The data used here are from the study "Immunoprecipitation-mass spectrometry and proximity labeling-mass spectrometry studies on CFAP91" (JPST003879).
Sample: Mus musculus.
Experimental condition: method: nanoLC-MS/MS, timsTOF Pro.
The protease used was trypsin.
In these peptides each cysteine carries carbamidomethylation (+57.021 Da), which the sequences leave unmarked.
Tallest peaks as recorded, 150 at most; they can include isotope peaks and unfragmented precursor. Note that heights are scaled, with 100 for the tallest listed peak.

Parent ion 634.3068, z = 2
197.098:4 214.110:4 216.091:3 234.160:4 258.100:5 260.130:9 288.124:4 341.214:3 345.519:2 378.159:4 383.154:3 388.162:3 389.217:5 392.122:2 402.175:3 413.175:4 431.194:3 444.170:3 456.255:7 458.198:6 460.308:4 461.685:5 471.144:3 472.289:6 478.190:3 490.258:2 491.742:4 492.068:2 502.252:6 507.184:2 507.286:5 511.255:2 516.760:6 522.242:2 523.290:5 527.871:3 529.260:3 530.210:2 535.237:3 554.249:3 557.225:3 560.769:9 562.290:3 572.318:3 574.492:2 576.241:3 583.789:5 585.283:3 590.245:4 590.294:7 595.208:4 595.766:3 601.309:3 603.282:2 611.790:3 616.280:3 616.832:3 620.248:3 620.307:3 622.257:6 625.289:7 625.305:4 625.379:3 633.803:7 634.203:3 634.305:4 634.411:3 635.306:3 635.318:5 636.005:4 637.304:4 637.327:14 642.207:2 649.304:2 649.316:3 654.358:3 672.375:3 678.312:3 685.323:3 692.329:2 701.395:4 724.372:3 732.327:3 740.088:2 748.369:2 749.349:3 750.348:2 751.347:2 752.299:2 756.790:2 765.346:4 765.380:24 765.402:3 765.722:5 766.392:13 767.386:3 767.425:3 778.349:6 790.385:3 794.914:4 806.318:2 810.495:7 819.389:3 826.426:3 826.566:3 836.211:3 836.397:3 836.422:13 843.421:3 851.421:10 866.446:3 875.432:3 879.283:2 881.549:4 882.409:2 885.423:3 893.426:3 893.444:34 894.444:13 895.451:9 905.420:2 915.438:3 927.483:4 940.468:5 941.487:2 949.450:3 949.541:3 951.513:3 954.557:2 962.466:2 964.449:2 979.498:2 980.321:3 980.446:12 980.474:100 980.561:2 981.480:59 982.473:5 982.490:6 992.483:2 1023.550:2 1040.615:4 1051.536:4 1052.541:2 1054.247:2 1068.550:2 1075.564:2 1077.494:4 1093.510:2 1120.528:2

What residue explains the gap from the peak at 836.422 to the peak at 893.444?
Observed 57.022, residue mass 57.021, matched to glycine (G).

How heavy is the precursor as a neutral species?
1266.599 Da, obtained as 2 × (m/z − 1.00728).

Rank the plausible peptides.
1. TWSGAQFVSER: 99%

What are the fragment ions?
- 980.47: y9
- 981.48: y9 M+1
- 893.44: y8
- 765.38: y6
- 637.33: y5
- 836.42: y7
- 894.44: y8 M+1
- 895.45: y8 M+2
- 778.35: b7
- 982.49: y9 M+2
- 625.31: p-18^2
- 634.31: p^2
- 875.43: y8-18
- 402.18: WSGA internal
- 819.39: y7-17
- 620.31: y5-17
- 962.47: y9-18
- 490.26: y4
- 964.45: b9